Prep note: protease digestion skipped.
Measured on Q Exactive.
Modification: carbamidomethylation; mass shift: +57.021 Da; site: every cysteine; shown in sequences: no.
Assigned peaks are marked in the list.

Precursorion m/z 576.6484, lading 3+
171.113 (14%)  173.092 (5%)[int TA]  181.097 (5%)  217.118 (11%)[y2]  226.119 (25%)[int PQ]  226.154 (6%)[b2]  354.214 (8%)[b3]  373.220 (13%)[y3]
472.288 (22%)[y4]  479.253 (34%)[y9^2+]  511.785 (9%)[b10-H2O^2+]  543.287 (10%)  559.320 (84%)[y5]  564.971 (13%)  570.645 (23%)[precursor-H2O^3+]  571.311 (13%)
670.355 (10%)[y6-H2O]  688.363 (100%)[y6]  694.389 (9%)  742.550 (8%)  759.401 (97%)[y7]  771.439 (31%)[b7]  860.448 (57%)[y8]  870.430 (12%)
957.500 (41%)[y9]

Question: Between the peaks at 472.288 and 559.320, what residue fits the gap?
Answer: That is a gap of 87.032, so it matches serine (S) (residue mass 87.032).

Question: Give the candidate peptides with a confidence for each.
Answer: KPQKTTSPTAESVRPT (confident, 99%)